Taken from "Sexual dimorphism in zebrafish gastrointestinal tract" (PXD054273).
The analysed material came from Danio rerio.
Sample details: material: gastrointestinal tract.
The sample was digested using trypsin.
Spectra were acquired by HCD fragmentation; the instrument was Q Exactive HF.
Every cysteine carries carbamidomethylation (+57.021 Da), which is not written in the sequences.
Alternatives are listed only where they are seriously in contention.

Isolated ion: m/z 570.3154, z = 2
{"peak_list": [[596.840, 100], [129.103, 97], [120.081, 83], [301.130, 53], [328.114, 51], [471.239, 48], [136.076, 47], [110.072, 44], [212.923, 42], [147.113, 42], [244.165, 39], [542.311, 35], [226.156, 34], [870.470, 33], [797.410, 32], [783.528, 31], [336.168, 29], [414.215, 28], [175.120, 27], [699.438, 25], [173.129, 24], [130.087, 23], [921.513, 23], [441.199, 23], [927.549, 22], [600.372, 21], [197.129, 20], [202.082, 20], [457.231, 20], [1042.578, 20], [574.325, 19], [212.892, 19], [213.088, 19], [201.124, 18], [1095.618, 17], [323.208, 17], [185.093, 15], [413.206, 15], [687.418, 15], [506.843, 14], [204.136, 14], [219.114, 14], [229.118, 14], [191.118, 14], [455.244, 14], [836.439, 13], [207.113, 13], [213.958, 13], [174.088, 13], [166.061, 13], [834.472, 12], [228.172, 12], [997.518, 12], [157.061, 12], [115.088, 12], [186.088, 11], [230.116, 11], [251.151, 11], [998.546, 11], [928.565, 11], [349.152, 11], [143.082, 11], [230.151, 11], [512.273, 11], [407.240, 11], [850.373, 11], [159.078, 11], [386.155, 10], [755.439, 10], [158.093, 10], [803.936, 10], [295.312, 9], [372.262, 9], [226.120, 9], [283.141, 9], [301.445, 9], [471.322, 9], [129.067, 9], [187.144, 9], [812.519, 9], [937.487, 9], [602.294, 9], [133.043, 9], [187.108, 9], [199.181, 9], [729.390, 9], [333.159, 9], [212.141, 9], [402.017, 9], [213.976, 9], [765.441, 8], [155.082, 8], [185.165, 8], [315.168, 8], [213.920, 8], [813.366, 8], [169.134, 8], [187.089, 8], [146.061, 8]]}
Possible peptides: {"PDDLVEVKPK": "90%"}
Modifications: none; Molecular formula: C51H86N12O17; Error: -6.3 ppm; Source protein: Plastin-1 isoform X1 (pls1, A0AC58GG63); Residues: 637-646; Species: Danio rerio; Measured neutral mass: 1138.616 Da; Termini: one end was not made by the enzyme
Annotation:
129.103 → y1-H2O+
328.114 → b3+
147.113 → y1+
244.165 → y2+
226.156 → y2-H2O+
699.438 → y6+
130.087 → y1-NH3+
441.199 → b4+
927.549 → y8+
600.372 → y5+
1042.578 → y9+
213.088 → b2+
185.093 → a2+
413.206 → a4+
372.262 → y3+
471.322 → y4+
812.519 → y7+